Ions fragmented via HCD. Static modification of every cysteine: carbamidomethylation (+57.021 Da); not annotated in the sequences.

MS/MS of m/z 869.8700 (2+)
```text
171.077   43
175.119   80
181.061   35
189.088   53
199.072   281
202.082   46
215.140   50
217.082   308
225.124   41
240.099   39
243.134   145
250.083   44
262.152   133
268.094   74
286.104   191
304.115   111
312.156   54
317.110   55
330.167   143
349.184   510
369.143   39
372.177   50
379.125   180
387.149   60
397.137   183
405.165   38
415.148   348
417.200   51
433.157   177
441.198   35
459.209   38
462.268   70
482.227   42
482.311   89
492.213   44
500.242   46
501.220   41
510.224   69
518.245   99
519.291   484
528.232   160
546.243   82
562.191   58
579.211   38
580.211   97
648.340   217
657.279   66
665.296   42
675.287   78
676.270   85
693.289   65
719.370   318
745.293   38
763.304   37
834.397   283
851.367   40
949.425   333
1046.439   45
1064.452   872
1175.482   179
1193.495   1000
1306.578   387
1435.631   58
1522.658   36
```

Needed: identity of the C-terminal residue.
Arginine (R)

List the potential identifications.
ESSELEDDDAEGLSSR
Match probability: 0.99
Alternatives: none found

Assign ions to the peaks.
y1 at 175.12; y2 at 262.15; y3 at 349.18; y4 at 462.27; y5 at 519.29; y7 at 719.37; y8 at 834.40; y9 at 949.43; y10 at 1064.45; y11 at 1193.50; y12 at 1306.58; y13 at 1435.63; y14 at 1522.66; b2 at 217.08; b3 at 304.12; b4 at 433.16; b5 at 546.24; b6 at 675.29; y10-H2O at 1046.44; y11-H2O at 1175.48; b2-H2O at 199.07; b3-H2O at 286.10; b4-H2O at 415.15; b5-H2O at 528.23; b6-H2O at 657.28; a2 at 189.09; a4 at 405.17; a5 at 518.25; internal EL-CO at 215.14; internal EL-H2O at 225.12; internal EL at 243.13; internal SEL-H2O at 312.16; internal SEL at 330.17; internal ELE at 372.18; internal SSEL at 417.20; internal SELE at 459.21

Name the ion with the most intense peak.
At m/z 1193.495: y11, corresponding to the last 11 residues (EDDDAEGLSSR), charge 1+.

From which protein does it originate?
Sorting nexin-21 (SNX21, Q969T3), residues 41 to 56.

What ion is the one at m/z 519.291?
m/z 519.291: y5, the last 5 residues (GLSSR), charge 1+.

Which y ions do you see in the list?
y1, y2, y3, y4, y5, y7, y8, y9, y10, y11, y12, y13 and y14.